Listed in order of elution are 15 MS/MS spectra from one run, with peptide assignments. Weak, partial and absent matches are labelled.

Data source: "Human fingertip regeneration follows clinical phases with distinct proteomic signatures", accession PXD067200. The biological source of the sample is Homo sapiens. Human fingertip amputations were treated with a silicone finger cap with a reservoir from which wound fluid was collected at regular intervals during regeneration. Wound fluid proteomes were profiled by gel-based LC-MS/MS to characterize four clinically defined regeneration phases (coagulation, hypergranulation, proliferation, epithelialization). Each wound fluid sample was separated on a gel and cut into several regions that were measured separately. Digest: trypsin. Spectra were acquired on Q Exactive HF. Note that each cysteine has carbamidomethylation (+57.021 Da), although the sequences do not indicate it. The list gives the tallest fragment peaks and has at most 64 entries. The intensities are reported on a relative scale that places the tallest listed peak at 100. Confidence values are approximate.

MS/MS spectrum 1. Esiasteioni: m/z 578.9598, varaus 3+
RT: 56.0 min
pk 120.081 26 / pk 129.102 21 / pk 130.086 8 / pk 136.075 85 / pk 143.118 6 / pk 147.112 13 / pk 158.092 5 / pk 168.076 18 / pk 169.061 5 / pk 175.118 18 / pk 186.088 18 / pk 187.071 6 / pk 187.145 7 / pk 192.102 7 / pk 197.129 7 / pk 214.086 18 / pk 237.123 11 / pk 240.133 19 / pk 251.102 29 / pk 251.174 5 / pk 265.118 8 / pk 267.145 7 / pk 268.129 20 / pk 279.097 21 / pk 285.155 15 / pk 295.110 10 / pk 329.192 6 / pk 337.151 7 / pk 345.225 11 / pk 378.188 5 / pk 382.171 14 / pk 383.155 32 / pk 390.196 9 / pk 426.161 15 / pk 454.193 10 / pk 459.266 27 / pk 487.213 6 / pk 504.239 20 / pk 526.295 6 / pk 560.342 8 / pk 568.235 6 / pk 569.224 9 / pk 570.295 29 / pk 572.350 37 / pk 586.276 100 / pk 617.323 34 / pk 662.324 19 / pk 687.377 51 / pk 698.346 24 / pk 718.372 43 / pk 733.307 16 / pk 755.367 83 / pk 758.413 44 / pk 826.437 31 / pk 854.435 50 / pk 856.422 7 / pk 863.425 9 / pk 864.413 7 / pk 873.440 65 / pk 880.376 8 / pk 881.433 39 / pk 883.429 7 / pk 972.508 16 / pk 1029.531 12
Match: [Delta:H(2)C(2)]-LRTEGDGVYTLNNEK
Estimated confidence: 65%
Peak identities:
129.102: y1-H2O
130.086: y1-NH3
136.075: imm. Y
147.112: y1
378.188: b7^2
390.196: y3
487.213: y4-NH3
504.239: y4
526.295: b4
617.323: y5
698.346: b6
718.372: y6
755.367: b7
826.437: a8
854.435: b8
863.425: y7-H2O
864.413: y7-NH3
881.433: y7

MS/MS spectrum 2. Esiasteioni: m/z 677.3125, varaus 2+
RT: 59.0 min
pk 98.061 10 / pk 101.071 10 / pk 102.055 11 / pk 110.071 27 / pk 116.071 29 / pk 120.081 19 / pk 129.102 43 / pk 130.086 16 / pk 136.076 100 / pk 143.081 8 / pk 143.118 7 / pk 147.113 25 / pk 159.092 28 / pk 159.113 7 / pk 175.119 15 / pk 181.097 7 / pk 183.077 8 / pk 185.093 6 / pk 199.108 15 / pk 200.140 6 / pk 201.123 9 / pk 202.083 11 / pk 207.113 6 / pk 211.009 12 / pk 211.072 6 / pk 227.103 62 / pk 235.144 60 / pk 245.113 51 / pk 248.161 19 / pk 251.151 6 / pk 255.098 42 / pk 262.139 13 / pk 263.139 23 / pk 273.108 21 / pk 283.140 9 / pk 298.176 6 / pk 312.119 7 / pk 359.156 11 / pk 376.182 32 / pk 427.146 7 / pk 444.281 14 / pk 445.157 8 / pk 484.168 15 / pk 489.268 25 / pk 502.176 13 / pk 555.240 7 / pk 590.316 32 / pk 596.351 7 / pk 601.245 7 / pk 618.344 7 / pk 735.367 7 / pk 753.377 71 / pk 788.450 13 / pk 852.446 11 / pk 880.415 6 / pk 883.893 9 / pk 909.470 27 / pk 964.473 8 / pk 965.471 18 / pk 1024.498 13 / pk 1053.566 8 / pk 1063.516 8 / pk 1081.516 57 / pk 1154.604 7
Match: [Acetyl]-TEGDGVYTLNDK
Estimated confidence: 60%
Peak identities:
102.055: imm. E
116.071: a1
129.102: y1-H2O
130.086: y1-NH3
136.076: imm. Y
147.113: y1
235.144: VY-CO internal
245.113: a2
255.098: b2-H2O
262.139: y2
263.139: VY internal
273.108: b2
312.119: b3-H2O
359.156: y3-NH3
376.182: y3
427.146: b4-H2O
445.157: b4
484.168: b5-H2O
489.268: y4
502.176: b5
590.316: y5
601.245: b6
735.367: y6-H2O
753.377: y6
852.446: y7
909.470: y8
1024.498: y9
1081.516: y10

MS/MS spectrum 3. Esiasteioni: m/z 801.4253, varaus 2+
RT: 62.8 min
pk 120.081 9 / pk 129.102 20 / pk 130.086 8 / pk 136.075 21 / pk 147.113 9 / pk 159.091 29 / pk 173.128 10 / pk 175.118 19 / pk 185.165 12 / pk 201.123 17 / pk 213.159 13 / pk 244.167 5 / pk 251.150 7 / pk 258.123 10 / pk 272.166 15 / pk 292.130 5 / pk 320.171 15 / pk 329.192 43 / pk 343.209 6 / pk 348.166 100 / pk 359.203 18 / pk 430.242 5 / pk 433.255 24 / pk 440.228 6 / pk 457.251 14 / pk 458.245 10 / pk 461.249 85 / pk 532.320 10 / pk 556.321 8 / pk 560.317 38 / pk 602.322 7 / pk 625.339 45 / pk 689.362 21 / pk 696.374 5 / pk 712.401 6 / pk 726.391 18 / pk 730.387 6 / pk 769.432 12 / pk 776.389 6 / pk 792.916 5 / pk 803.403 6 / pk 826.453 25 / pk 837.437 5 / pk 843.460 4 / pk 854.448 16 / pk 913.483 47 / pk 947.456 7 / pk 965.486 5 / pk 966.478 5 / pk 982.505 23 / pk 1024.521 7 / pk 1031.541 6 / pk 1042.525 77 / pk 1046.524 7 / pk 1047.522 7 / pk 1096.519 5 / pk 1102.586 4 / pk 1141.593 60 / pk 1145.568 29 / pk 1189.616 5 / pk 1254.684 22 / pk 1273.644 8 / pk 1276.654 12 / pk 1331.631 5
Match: unassigned

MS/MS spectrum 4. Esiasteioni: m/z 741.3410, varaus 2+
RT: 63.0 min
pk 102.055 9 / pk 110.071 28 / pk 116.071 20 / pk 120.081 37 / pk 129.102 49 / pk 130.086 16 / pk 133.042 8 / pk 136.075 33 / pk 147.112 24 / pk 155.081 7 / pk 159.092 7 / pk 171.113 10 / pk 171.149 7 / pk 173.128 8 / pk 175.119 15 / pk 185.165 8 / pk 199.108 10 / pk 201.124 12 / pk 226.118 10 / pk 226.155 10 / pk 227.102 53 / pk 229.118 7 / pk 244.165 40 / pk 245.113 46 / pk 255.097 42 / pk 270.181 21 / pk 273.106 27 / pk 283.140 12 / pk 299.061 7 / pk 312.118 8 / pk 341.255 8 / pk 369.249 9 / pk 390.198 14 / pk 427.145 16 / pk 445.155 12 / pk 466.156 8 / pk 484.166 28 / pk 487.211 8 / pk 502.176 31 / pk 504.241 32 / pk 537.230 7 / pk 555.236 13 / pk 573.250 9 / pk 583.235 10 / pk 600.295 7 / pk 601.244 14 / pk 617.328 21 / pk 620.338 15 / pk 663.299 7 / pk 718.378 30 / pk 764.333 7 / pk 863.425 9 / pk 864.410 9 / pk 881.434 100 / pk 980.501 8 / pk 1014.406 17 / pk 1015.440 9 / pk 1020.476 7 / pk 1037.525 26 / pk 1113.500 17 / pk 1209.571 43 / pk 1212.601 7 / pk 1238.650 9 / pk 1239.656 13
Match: [Acetyl]-TEGDGVYTLNNEK
Estimated confidence: 55%
Peak identities:
102.055: imm. E
116.071: a1
129.102: y1-H2O
130.086: y1-NH3
136.075: imm. Y
147.112: y1
245.113: a2
255.097: b2-H2O
273.106: b2
312.118: b3-H2O
390.198: y3
427.145: b4-H2O
445.155: b4
484.166: b5-H2O
487.211: y4-NH3
502.176: b5
504.241: y4
573.250: a6
583.235: b6-H2O
600.295: y5-NH3
601.244: b6
617.328: y5
718.378: y6
863.425: y7-H2O
864.410: y7-NH3
881.434: y7
980.501: y8
1037.525: y9
1209.571: y11

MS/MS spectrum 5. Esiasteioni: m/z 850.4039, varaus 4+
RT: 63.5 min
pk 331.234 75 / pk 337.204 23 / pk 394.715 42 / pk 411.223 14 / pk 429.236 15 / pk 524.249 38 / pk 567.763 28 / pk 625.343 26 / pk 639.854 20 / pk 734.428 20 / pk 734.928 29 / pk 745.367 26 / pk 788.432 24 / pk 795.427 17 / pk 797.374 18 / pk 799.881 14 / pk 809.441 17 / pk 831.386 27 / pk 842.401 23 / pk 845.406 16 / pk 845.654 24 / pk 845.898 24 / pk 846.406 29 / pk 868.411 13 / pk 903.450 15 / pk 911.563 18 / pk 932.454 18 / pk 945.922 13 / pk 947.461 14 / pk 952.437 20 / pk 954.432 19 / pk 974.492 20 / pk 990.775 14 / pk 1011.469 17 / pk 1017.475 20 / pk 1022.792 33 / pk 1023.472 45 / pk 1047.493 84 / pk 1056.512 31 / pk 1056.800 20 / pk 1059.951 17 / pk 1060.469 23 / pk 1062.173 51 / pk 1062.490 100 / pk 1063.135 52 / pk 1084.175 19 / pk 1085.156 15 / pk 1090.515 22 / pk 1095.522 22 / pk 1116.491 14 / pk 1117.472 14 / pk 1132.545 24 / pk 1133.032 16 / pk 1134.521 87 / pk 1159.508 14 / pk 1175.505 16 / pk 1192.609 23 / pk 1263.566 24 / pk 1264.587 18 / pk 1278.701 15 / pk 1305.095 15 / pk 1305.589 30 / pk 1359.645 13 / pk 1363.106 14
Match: LVTDLTK[Carbamyl]VHTECCHGDLLECADDRADLAK
Estimated confidence: 35%
Peak identities:
331.234: y3
337.204: y6^2
394.715: y7^2
411.223: b4-H2O
429.236: b4
567.763: y10^2
745.367: y13^2
788.432: y7
831.386: y15^2
845.898: precursor-H2O^4
903.450: y8
974.492: y9
990.775: y25^3
1023.472: b26^3
1059.951: y18^2
1116.491: y10-H2O
1117.472: y10-NH3
1133.032: b19^2
1134.521: y10
1263.566: y11

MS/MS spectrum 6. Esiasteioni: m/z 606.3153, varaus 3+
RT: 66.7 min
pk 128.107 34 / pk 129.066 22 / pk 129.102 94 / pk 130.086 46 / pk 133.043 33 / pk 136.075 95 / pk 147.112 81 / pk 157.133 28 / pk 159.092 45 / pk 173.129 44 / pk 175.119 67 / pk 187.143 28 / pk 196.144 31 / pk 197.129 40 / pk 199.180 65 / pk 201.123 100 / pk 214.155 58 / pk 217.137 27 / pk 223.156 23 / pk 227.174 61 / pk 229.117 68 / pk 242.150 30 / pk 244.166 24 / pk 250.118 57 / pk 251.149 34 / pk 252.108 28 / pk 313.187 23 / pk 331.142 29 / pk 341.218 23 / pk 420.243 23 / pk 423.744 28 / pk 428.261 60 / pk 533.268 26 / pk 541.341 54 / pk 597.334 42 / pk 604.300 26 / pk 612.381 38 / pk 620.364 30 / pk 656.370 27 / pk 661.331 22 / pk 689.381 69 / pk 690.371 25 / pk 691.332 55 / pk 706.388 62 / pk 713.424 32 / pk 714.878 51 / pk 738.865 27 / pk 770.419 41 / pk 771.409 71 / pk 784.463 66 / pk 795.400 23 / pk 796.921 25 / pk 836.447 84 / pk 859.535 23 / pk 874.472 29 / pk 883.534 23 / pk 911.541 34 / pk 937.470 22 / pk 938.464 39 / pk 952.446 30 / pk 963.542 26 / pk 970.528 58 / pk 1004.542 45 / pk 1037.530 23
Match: VELLHNP[Oxidation]AFCSLATTK
Estimated confidence: 30%
Peak identities:
129.102: y1-H2O
130.086: y1-NH3
133.043: imm. C(cam)
147.112: y1
201.123: a2
229.117: b2
420.243: y4
620.364: y6
706.388: b6
1037.530: b9

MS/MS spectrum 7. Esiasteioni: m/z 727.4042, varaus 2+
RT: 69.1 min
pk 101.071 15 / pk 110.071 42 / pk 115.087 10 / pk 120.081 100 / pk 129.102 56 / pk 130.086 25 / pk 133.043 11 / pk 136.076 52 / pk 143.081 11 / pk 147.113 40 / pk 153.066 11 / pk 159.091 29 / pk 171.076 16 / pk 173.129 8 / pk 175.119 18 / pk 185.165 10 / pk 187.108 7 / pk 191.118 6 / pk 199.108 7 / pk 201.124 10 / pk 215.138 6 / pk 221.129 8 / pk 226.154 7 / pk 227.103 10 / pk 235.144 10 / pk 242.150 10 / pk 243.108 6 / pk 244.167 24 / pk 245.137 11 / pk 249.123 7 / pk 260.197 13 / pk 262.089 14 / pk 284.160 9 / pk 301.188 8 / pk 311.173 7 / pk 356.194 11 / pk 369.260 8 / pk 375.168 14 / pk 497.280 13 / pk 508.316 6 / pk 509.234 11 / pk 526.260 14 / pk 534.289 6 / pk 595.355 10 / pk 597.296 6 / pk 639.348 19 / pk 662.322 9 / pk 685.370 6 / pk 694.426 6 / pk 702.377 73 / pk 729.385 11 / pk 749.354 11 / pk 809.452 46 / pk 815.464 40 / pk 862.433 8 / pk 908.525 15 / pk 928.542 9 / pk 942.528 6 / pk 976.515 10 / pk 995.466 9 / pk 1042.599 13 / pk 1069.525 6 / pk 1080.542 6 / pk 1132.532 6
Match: [Acetyl]-GALQNIIPASTGAAK
Estimated confidence: 85%
Modified residues: acetylation on the N-terminus; Elemental formula: C63H108N18O21
Peak identities:
101.071: imm. Q
129.102: y1-H2O
130.086: y1-NH3
143.081: a2
147.113: y1
153.066: b2-H2O
171.076: b2
201.124: y2-NH3
284.160: b3
356.194: LQN internal
509.234: b5-NH3
526.260: b5
534.289: y6
639.348: b6
702.377: y8
815.464: y9
928.542: y10
1042.599: y11

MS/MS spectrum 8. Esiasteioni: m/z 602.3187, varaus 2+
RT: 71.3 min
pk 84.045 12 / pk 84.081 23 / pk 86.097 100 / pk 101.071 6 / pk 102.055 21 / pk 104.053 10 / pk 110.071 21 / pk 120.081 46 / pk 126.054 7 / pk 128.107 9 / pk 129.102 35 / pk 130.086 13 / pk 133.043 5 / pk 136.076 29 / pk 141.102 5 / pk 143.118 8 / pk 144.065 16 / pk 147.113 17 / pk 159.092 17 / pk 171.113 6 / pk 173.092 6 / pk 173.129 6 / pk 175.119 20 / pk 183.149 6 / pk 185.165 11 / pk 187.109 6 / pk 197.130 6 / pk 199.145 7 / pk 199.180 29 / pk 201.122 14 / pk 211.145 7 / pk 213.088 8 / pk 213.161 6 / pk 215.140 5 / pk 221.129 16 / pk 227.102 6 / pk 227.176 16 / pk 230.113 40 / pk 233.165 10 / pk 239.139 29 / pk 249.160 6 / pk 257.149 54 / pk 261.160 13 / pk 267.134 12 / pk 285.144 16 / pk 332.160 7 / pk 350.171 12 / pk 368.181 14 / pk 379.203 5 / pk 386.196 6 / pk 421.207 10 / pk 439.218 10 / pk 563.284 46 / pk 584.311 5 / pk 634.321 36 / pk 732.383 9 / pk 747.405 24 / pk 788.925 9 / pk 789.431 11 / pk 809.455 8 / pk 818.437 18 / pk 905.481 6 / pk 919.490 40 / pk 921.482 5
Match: [Acetyl]-EITALAPSTMK
Estimated confidence: 65%
Peak identities:
84.045: imm. E-H2O
84.081: imm. K-NH3
86.097: imm. L/I
102.055: imm. E
104.053: imm. M
129.102: y1-H2O
130.086: y1-NH3
144.065: a1
147.113: y1
173.092: TA internal
197.130: IT-H2O internal
215.140: IT internal
257.149: a2
267.134: b2-H2O
285.144: b2
368.181: b3-H2O
379.203: y3
439.218: b4-H2O
563.284: y5
634.321: y6
747.405: y7
818.437: y8
919.490: y9

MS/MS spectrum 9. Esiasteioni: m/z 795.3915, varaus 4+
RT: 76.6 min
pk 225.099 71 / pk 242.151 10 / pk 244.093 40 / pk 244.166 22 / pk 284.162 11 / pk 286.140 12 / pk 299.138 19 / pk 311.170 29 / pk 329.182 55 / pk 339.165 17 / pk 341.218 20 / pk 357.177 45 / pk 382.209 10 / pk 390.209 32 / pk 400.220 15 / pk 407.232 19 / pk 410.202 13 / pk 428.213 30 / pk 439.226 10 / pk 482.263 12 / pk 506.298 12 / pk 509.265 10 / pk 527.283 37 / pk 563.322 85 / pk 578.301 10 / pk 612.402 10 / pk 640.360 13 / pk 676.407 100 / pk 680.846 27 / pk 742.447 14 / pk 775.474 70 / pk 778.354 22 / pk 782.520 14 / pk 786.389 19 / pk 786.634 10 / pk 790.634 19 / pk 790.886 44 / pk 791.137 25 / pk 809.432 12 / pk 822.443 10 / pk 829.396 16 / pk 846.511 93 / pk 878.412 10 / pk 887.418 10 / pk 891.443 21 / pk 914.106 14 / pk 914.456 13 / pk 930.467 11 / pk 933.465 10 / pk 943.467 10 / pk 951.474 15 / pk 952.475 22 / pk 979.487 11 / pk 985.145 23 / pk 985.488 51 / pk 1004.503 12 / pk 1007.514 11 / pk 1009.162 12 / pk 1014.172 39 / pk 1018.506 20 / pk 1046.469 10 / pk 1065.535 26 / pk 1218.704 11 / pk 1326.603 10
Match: unknown

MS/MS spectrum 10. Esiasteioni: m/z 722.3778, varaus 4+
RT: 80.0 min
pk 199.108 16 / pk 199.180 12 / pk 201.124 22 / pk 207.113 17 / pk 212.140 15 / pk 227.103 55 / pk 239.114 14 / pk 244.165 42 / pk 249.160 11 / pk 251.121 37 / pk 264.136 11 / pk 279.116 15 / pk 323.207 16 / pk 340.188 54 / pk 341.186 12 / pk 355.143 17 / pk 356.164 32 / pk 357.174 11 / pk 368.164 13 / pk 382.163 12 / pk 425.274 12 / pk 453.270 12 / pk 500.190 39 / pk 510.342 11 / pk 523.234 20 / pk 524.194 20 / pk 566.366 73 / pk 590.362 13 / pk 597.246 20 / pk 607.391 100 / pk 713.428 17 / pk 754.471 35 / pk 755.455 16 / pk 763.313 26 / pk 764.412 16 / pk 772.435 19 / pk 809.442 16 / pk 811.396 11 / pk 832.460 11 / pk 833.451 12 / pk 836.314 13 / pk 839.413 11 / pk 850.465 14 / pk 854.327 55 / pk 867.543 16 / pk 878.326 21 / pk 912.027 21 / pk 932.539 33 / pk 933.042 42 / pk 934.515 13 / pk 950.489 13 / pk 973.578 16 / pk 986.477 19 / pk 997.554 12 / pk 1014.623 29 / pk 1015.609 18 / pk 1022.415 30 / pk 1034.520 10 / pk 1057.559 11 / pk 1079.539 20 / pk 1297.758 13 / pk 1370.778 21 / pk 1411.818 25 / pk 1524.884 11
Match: unidentified

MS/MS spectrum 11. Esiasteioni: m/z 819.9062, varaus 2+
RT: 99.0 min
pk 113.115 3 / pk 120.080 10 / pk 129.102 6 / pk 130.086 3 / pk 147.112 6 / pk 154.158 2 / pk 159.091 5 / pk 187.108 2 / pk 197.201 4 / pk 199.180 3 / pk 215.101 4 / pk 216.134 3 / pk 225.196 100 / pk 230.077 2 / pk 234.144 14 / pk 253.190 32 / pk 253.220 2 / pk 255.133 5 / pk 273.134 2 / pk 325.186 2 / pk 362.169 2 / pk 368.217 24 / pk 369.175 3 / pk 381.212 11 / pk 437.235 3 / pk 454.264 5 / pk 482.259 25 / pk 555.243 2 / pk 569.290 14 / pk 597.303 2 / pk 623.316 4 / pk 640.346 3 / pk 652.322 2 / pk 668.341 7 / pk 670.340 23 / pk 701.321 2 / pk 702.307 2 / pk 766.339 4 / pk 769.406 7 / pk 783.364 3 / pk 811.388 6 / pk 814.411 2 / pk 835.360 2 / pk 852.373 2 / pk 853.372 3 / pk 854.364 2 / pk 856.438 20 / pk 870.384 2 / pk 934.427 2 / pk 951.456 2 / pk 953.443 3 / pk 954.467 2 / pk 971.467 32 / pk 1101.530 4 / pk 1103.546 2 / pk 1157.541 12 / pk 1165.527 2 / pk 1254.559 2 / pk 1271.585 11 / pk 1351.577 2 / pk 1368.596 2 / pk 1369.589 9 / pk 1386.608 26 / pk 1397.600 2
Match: [Delta:H(2)C(2)]-LLDNWDSVTSTFSK
Estimated confidence: 40%
Peak identities:
120.080: imm. F
129.102: y1-H2O
130.086: y1-NH3
147.112: y1
159.091: imm. W
187.108: SV internal
216.134: y2-H2O
225.196: a2
230.077: DN internal
234.144: y2
253.190: b2
368.217: b3
381.212: y3
454.264: a4
482.259: b4
569.290: y5
640.346: a5
652.322: y6-H2O
668.341: b5
670.340: y6
766.339: b6-NH3
769.406: y7
783.364: b6
811.388: precursor-NH3^2
853.372: b7-NH3
856.438: y8
951.456: b8-H2O
971.467: y9
1157.541: b10
1254.559: y11-NH3
1271.585: y11
1368.596: y12-H2O
1369.589: y12-NH3
1386.608: y12

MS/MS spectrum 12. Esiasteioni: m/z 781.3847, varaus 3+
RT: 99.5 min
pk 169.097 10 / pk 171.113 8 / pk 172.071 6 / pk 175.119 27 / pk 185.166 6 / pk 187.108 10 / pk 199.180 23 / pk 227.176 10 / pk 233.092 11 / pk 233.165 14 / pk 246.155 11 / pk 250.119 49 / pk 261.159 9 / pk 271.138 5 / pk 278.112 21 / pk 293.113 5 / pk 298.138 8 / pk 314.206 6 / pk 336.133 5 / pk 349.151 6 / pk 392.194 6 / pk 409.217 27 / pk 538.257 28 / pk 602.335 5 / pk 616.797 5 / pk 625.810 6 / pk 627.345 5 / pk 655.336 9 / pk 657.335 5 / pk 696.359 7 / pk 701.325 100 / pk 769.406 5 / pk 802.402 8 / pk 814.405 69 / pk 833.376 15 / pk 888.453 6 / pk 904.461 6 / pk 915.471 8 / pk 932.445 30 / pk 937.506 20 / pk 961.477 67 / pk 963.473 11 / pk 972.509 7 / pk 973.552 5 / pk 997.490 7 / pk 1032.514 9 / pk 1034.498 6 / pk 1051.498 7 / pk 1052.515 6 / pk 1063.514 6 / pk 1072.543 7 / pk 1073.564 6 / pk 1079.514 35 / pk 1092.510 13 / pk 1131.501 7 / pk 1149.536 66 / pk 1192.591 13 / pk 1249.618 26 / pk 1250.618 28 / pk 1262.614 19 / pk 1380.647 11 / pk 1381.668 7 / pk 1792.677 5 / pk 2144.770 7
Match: NYAEAK[Trimethyl]DVFLGMFLYEYAR
Estimated confidence: 80%
Peak identities:
171.113: LG internal
175.119: y1
233.165: FL-CO internal
246.155: y2
250.119: a2
261.159: FL internal
278.112: b2
293.113: YE internal
336.133: GMF internal
349.151: b3
392.194: y3-NH3
409.217: y3
538.257: y4
625.810: b11^2
701.325: y5
814.405: y6
888.453: y14-H2O^2
915.471: b8-H2O
961.477: y7
997.490: y16^2
1063.514: b9-NH3
1092.510: y8
1131.501: y9-H2O
1149.536: y9
1250.618: b11
1262.614: y10
1381.668: b12

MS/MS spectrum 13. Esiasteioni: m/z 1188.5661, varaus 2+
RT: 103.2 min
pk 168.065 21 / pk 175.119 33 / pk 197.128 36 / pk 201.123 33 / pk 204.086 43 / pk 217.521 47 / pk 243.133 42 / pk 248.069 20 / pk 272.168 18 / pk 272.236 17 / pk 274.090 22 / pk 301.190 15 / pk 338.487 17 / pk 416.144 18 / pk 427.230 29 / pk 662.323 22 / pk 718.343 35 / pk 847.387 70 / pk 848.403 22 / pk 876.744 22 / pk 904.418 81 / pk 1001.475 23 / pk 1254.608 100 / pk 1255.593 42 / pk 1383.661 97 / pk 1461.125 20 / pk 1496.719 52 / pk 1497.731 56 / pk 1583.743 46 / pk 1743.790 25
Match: [Acetyl]-RLDYQEGPPGVEISCWSVEL
Estimated confidence: 85%
Modified residues: acetylation on the N-terminus; Elemental formula: C105H158N26O35S
Peak identities:
201.123: IS internal
243.133: y2-H2O
248.069: SC internal
427.230: b3
718.343: b5
847.387: b6
904.418: b7
1001.475: b8
1254.608: b11
1383.661: b12
1496.719: b13
1497.731: b13 13C
1583.743: b14
1743.790: b15

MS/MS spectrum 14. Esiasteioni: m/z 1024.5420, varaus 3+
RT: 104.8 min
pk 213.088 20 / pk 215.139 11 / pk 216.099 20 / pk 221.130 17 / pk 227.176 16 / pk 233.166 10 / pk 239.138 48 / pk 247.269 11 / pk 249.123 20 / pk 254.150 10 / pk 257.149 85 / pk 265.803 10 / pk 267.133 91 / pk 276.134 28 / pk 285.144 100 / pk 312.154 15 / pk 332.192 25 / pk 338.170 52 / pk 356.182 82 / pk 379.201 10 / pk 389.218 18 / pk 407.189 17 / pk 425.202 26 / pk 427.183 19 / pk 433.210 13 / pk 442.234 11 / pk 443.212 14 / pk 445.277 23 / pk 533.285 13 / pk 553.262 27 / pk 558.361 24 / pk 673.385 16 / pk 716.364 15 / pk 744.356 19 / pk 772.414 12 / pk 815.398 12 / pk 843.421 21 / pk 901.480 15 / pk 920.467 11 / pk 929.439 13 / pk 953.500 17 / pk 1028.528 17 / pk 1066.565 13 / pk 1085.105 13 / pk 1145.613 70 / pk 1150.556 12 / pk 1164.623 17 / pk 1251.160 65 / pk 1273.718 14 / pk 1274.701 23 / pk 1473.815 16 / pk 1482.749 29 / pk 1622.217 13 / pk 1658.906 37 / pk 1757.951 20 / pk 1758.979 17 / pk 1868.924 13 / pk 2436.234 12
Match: [Acetyl]-ELASQPDVDGFLVGGASLKPEFVDIINAK
Estimated confidence: 75%
Peak identities:
213.088: PD internal
216.099: SQ internal
227.176: II internal
257.149: a2
267.133: b2-H2O
285.144: b2
312.154: PDV internal
332.192: y3
338.170: b3-H2O
356.182: b3
425.202: b4-H2O
427.183: PDVD internal
433.210: DGFL internal
443.212: b4
445.277: y4
553.262: b5-H2O
558.361: y5
673.385: y6
1145.613: y10
1150.556: b22^2
1251.160: y24^2
1273.718: y11
1473.815: y13
1658.906: y16
1757.951: y17

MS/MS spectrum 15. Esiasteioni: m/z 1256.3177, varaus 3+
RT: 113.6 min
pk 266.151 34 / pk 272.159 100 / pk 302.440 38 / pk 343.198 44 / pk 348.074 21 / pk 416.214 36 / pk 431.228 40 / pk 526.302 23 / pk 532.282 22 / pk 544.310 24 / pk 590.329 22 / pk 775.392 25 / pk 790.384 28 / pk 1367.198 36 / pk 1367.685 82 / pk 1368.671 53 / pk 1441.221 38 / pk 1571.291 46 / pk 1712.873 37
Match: TVAAPSVFIFPPSDEQLK[Trimethyl]SGTASVVCLLNNFYPR
Estimated confidence: 25%
Peak identities:
272.159: b3
343.198: b4
431.228: PSVF internal
544.310: PSVFI internal
1367.685: y24^2
1441.221: y25^2
1571.291: y27^2
1712.873: y30^2